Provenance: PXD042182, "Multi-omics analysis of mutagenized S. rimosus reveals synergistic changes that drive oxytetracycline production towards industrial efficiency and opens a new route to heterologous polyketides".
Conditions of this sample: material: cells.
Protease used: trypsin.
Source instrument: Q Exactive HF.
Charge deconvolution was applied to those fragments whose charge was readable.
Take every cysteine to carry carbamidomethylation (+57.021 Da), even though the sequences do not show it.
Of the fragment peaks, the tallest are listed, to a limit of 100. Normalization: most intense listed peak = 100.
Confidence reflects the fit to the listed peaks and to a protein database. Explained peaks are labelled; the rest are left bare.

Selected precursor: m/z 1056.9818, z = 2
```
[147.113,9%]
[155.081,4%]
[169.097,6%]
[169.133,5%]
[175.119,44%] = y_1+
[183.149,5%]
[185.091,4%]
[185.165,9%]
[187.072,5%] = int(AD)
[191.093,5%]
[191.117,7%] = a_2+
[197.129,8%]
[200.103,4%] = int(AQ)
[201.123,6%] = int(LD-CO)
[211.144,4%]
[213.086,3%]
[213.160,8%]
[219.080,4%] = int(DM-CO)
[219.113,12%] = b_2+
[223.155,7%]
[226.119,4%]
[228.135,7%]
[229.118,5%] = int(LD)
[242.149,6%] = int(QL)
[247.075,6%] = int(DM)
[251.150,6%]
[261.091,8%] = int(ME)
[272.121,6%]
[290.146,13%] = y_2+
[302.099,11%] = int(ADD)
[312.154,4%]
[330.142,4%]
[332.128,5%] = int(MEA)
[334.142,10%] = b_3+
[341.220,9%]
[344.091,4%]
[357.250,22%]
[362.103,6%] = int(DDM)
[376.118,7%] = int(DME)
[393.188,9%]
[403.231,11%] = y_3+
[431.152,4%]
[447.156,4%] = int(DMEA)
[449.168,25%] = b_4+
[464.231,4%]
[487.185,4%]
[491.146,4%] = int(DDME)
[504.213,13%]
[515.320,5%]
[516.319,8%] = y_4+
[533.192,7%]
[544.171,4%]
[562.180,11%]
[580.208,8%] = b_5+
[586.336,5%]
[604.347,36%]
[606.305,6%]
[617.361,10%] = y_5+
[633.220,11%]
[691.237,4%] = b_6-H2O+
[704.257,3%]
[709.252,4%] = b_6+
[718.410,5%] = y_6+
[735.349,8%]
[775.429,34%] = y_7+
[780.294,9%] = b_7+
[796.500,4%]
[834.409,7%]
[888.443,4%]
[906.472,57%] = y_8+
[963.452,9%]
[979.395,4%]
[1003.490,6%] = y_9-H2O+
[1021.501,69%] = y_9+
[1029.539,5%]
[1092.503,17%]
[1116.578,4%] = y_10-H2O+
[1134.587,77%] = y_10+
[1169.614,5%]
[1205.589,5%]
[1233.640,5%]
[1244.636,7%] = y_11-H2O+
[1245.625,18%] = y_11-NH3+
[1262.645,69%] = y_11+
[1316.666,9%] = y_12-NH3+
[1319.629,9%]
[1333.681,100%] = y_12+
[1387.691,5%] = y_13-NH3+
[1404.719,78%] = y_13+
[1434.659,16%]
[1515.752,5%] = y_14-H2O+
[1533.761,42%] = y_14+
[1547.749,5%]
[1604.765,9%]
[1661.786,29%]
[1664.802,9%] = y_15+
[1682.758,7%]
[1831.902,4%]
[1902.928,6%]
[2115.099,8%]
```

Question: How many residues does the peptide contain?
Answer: A total of 19 residues.

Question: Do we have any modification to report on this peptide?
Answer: The answer is no.

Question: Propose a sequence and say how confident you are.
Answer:
1. FADDMEAAQLDMGTTLLDR 99%

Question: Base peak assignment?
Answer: The peak at m/z 1333.681 belongs to y_12+, i.e. the last 12 residues (AQLDMGTTLLDR), charge 1+.

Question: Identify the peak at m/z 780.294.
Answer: The peak at m/z 780.294 is b_7+: the first 7 residues (FADDMEA), charge 1+.

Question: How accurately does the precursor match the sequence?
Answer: Against the calculated m/z of 1056.9825, the error is -0.6 ppm.

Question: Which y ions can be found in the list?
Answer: y1, y2, y3, y4, y5, y6, y7, y8, y9, y10, y11, y12, y13, y14 and y15.